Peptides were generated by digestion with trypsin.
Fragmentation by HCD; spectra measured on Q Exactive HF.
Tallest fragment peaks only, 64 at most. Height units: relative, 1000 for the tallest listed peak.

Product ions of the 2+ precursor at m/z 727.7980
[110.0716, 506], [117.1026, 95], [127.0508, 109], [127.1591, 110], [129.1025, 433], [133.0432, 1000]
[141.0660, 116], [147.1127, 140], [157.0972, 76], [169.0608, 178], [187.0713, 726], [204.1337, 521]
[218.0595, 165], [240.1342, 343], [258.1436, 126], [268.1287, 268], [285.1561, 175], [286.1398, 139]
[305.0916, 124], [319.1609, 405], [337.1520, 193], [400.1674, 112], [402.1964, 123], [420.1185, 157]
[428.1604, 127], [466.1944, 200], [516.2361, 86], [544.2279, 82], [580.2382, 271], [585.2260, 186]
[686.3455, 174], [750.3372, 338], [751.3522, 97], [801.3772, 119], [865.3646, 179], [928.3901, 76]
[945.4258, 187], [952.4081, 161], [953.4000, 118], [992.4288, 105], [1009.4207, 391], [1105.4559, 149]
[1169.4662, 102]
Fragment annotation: {"y1 +K": 147.1127, "y2 +G": 204.1337, "y3 +N[Deamidated]": 319.1609, "y4 +M[Oxidation]": 466.1944, "y5 +N": 580.2382, "y7 +GL": 750.3372, "y8 +D": 865.3646, "y9 +S": 952.4081, "y10 +G": 1009.4207, "y11 +C[Carbamidomethyl]": 1169.4662, "y11 2+": 585.2260, "b2 +EG": 187.0713, "b3 +V": 286.1398, "y1-H2O": 129.1025, "y4-CH4SO": 402.1964, "y5-CH4SO": 516.2361, "y7-CH4SO": 686.3455, "y8-CH4SO": 801.3772, "y10-CH4SO": 945.4258, "y11-CH4SO": 1105.4559, "b2-H2O": 169.0608, "b3-H2O": 268.1287, "b4-H2O": 428.1604, "a3": 258.1436, "int. GV": 157.0972, "int. C[Carbamidomethyl]G": 218.0595, "int. GLN": 285.1561, "int. C[Carbamidomethyl]GS": 305.0916, "int. C[Carbamidomethyl]GSD": 420.1185, "immonium C(cam)": 133.0432}
Best hit: EGVC[Carbamidomethyl]GSDGLNM[Oxidation]N[Deamidated]GK (firm)
Modifications: carbamidomethylation on C4, oxidation on M11 and deamidation on N12
Precursor mass error: +0.1 ppm
Matched intensity: 78%
Backbone bonds with an ion: 11 of 13
Measured neutral mass: 1453.581 Da
Order not shown by the fragments: E1-G2, G8-L9